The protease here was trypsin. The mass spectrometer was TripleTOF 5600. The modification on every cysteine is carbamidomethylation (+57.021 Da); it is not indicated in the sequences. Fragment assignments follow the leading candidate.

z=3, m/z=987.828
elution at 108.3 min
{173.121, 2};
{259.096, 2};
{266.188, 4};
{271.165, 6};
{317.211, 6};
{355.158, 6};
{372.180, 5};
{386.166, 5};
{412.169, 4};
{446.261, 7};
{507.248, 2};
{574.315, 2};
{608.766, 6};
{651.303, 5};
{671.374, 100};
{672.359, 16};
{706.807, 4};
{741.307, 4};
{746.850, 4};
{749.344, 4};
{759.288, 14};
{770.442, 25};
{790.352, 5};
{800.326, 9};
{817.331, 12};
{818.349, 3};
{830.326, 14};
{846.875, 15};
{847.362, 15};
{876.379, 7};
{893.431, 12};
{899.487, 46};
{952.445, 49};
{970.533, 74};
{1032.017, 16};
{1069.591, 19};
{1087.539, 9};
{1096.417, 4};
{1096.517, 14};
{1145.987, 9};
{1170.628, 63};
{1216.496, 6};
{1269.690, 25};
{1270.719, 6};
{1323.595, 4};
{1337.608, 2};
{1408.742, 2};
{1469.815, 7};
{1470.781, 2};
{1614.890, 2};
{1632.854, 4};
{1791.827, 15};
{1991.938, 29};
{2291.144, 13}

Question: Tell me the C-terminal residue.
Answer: K, lysine.

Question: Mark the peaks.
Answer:
internal PQE	355.158
y4	446.261
y5	574.315
b10^2	608.766
y6	671.374
b6	759.288
y7	770.442
b13^2	790.352
b7	830.326
b14^2	846.875
y8	899.487
y9	970.533
b18^2	1032.017
y10	1069.591
b19^2	1096.517
y11	1170.628
b10	1216.496
y12	1269.690
y14	1469.815
y15-H2O	1614.890
y15	1632.854
b15	1791.827
b17	1991.938
b20	2291.144

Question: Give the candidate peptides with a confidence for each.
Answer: RNDEEDAKEELYSLVTVAEVPQEGLK
Certainty: 99%

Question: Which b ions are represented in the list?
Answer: b6, b7, b10, b13, b14, b15, b17, b18, b19 and b20.

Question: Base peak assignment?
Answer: mz=671.374; ion=y6; description=the last 6 residues (PQEGLK), charge 1+